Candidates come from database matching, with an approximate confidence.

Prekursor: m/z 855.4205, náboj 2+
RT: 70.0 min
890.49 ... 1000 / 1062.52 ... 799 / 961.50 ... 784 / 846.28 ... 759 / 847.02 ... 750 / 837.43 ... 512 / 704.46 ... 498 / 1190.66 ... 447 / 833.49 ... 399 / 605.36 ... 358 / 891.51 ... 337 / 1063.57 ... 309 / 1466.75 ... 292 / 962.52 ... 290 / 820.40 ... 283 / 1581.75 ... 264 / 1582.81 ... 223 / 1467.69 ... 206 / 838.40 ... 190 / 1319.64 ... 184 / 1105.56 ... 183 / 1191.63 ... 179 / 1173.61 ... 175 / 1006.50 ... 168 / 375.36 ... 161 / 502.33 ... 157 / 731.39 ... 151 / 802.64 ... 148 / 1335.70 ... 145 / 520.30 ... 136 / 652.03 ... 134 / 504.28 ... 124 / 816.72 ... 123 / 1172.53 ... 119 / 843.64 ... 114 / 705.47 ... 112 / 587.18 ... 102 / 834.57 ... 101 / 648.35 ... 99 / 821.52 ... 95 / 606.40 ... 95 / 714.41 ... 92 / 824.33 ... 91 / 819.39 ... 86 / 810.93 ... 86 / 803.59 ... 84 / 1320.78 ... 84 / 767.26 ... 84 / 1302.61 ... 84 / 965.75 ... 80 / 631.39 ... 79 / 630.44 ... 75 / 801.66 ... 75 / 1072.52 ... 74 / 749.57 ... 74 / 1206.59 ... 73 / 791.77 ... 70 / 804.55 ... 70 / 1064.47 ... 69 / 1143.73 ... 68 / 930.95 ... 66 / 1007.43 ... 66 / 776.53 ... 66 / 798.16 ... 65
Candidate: KDFEQTAGEVTETVR
Confidence: confident
Mods: none; Precursor mass error: -0.2 ppm; Intensity explained: 76%; Bonds covered: 12 of 14
Assignments:
* 375.36 = y3
* 502.33 = b4-H2O
* 504.28 = y4
* 520.30 = b4
* 605.36 = y5
* 606.40 = y5 13C
* 630.44 = b5-H2O
* 631.39 = b5-NH3
* 648.35 = b5
* 704.46 = y6
* 705.47 = y6 13C
* 731.39 = b6-H2O
* 749.57 = b6
* 820.40 = b7
* 821.52 = b7 13C
* 833.49 = y7
* 834.57 = y7 13C
* 846.28 = precursor-H2O(2+)
* 890.49 = y8
* 891.51 = y8 13C
* 961.50 = y9
* 962.52 = y9 13C
* 1006.50 = b9
* 1007.43 = b9 13C
* 1062.52 = y10
* 1063.57 = y10 13C
* 1105.56 = b10
* 1172.53 = y11-H2O
* 1173.61 = y11-NH3
* 1190.66 = y11
* 1191.63 = y11 13C
* 1206.59 = b11
* 1302.61 = y12-NH3
* 1319.64 = y12
* 1320.78 = y12 13C
* 1335.70 = b12
* 1466.75 = y13
* 1467.69 = y13 13C
* 1581.75 = y14
* 1582.81 = y14 13C

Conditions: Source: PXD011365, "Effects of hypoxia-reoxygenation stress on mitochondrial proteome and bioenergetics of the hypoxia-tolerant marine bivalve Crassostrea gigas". The sample analysed here came from Magallana gigas. Experimental condition: material: gill mitochondria; extract: phosphoprotein-enriched mitochondrial proteins. Digested with trypsin. Fragmentation by CID. Expect fragment mass errors of up to 0.5 m/z.